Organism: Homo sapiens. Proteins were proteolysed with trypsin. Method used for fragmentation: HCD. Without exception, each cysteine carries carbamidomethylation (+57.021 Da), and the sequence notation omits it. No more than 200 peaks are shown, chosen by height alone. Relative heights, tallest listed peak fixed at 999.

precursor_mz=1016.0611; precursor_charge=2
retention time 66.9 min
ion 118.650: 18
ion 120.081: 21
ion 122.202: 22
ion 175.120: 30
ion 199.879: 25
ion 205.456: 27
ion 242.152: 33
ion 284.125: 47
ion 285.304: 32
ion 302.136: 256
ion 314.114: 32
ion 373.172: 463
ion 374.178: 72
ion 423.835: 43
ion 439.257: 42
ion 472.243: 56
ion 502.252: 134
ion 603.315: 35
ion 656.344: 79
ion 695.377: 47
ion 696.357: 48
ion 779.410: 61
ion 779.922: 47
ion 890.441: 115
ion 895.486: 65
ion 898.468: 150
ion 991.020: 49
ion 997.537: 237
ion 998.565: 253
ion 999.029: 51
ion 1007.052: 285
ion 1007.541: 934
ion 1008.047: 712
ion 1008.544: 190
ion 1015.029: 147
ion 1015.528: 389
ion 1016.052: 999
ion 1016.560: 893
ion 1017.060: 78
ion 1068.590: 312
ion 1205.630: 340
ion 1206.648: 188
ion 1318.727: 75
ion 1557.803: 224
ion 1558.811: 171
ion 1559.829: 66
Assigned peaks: 175.120: y1; 656.344: y6; 898.468: y8; 997.537: y9; 1068.590: y10; 1205.630: y11; 603.315: y11^2; 1318.727: y12; 895.486: y16^2; 242.152: b2; 1557.803: y14-H2O; 779.410: y14-H2O^2; 439.257: b4-NH3; 695.377: b6-H2O; 696.357: b6-NH3; 1007.052: parent-H2O^2; 1007.541: parent-NH3^2; 1016.052: parent^2; 472.243: int. TLEQ; 1008.047: parent-NH3^2 M+1; 1008.544: parent-NH3^2 M+2; 1016.560: parent^2 M+1; 1017.060: parent^2 M+2; 1558.811: y14-H2O M+1
First choice: QLTLEQLHAVEISAVHSR
P(correct): 0.90
Other possibilities: none
Modifications: none
Formula: C88H147N27O28
Mass error: +8.2 ppm
Matched intensity: 71%
Bond coverage: 8 of 17
Protein match: Tudor-interacting repair regulator protein (NUDT16L1, Q9BRJ7)
Position in protein: 116-133